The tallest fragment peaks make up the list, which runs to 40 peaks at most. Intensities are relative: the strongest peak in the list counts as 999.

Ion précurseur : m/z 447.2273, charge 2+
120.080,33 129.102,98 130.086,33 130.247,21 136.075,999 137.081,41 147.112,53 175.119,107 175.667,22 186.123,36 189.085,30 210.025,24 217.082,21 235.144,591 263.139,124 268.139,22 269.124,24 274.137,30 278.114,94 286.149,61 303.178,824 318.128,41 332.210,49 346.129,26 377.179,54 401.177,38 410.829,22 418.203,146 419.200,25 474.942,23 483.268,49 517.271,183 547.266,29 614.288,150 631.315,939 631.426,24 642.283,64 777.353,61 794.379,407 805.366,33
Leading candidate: VYNVDQR
Estimated confidence: secure
Alternative assignments: none
Elemental formula: C38H60N12O13 | Calculated monoisotopic mass: 892.4403 Da | Precursor error: -0.3 ppm | Intensity explained: 85% | Peptide ends: one end was not made by the enzyme
Fragment assignments:
120.080,33(unknown) 129.102,98(unknown) 130.086,33(unknown) 130.247,21(unknown) 136.075,999(Imm-Y) 137.081,41(Imm-Y 13C) 147.112,53(unknown) 175.119,107(y1) 175.667,22(unknown) 186.123,36(unknown) 189.085,30(unknown) 210.025,24(unknown) 217.082,21(unknown) 235.144,591(a2) 263.139,124(b2) 268.139,22(unknown) 269.124,24(unknown) 274.137,30(unknown) 278.114,94(int. YN) 286.149,61(y2-NH3) 303.178,824(y2) 318.128,41(unknown) 332.210,49(unknown) 346.129,26(unknown) 377.179,54(b3) 401.177,38(y3-NH3) 410.829,22(unknown) 418.203,146(y3) 419.200,25(unknown) 474.942,23(unknown) 483.268,49(unknown) 517.271,183(y4) 547.266,29(unknown) 614.288,150(y5-NH3) 631.315,939(y5) 631.426,24(unknown) 642.283,64(unknown) 777.353,61(y6-NH3) 794.379,407(y6) 805.366,33(unknown)

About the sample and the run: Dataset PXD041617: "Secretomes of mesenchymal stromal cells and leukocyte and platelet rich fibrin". The specimen is from Homo sapiens. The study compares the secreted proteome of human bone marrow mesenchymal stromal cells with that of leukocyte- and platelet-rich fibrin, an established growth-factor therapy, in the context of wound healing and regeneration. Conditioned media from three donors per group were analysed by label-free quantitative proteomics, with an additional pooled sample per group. The proteins underwent trypsin digestion. MS/MS on LTQ Orbitrap Elite, fragmentation by HCD.